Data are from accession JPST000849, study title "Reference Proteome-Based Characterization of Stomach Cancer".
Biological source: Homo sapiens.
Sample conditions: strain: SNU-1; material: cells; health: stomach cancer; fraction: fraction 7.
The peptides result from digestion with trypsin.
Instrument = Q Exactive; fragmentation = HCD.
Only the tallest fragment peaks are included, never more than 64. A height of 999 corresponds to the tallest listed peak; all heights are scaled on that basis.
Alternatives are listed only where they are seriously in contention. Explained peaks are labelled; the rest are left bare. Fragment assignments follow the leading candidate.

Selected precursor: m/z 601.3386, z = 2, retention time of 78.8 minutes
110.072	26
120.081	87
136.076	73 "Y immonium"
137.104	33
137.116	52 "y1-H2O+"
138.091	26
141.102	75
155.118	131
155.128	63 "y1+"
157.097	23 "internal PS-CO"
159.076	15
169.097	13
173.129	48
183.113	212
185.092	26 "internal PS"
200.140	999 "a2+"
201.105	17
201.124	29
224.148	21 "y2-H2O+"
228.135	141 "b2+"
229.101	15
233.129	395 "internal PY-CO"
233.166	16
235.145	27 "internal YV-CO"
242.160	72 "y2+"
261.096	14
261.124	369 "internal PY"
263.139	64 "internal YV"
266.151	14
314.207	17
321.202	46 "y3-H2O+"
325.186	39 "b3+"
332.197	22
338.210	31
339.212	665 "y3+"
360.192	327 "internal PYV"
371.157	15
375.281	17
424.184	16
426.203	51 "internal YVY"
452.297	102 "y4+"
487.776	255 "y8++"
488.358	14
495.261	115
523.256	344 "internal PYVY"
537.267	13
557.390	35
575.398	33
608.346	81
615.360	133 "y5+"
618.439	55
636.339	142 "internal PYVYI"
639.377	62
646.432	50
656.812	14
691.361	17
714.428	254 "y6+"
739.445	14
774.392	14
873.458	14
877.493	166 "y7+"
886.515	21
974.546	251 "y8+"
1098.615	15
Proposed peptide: NLPYVYIPSK(+8.01)
Match confidence: 99%
Competing matches: none close
Calculated monoisotopic mass: 1200.6634 Da
Precursor mass error: -0.6 ppm
Explained intensity: 78%
Backbone bonds with an ion: 8 of 9
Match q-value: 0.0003